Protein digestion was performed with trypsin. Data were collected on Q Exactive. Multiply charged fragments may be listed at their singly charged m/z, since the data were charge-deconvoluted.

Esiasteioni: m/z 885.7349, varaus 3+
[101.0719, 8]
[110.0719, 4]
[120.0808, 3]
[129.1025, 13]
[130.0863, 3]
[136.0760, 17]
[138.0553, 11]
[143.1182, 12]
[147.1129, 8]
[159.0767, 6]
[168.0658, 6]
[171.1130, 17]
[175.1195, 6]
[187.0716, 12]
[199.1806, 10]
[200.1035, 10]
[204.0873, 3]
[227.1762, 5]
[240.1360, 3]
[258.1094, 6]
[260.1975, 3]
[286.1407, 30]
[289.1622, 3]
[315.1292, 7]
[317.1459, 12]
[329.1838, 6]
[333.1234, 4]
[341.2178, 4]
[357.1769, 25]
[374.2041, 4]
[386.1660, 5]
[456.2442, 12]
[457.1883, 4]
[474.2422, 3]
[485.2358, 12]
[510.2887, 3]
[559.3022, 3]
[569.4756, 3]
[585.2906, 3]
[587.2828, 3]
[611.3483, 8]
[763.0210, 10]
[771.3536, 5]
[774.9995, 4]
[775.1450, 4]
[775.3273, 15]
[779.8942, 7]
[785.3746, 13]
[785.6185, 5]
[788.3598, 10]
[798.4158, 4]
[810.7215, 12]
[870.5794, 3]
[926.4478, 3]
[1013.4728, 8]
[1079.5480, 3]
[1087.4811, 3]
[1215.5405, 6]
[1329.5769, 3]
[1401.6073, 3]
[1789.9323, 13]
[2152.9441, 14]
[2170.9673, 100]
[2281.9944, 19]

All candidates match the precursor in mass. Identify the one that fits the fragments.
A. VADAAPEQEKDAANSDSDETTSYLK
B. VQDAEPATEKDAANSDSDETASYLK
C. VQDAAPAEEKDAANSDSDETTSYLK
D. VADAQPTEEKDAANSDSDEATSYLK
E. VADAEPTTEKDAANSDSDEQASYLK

Result: D, VADAQPTEEKDAANSDSDEATSYLK. Counting the matched b and y ions gives 7 for A, 7 for B, 6 for C, 12 for D and 7 for E.

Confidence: 0.99
Ion assignments: 2170.9673 y20, 286.1407 b3, 357.1769 b4, 2281.9944 y21-NH3, 136.0760 Y immonium, 171.1130 b2, 2152.9441 y20-H2O, 129.1025 y1-H2O, 187.0716 int. AD, 485.2358 b5, 143.1182 a2, 200.1035 int. AQ, 1013.4728 y9, 147.1129 y1, 101.0719 Q immonium, 315.1292 int. DAQ, 329.1838 a4, 1215.5405 y11, 159.0767 int. AD-CO, 258.1094 int. ADA, 386.1660 int. ADAQ, 510.2887 y4, 585.2906 int. PTEEK, 260.1975 y2, 130.0863 y1-NH3, 1329.5769 y12, 926.4478 y8